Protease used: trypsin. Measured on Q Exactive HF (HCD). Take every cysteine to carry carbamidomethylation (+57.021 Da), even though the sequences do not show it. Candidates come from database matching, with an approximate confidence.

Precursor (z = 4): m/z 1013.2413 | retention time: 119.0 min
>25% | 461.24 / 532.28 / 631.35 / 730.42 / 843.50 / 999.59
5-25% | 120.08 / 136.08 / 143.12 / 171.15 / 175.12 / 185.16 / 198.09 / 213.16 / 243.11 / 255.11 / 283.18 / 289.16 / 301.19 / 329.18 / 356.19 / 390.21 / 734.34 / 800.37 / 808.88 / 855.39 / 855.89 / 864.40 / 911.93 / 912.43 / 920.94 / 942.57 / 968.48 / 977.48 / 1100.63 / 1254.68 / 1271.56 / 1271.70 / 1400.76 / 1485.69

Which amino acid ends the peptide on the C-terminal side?
Arginine, R.

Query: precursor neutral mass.
4048.936 Da = 4 × (m/z − 1.00728).

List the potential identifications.
GTGIGGGNDEREQTLNQLLTEM[+15.9949]DGFEGNTGVIVVAATNR
Posterior probability: 99%
Runners-up: none

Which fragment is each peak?
y1 = 175.12, y2 = 289.16, y3 = 390.21, y4 = 461.24, y5 = 532.28, y6 = 631.35, y7 = 730.42, y8 = 843.50, y9 = 942.57, y10 = 999.59, y11 = 1100.63, y13 = 1271.70, b4 = 329.18, b13 = 1271.56, b15 = 1485.69, b16(2+) = 800.37, b17(2+) = 864.40, b18(2+) = 920.94, b19(2+) = 977.48, y13-NH3 = 1254.68, b3-H2O = 198.09, b15-H2O(2+) = 734.34, b17-H2O(2+) = 855.39, b17-NH3(2+) = 855.89, b18-H2O(2+) = 911.93, b18-NH3(2+) = 912.43, b19-H2O(2+) = 968.48, a4 = 301.19, int VI-CO = 185.16, int VI = 213.16, int NQ = 243.11, int LNQ = 356.19, F immonium = 120.08

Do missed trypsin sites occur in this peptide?
1 left uncut: after R11.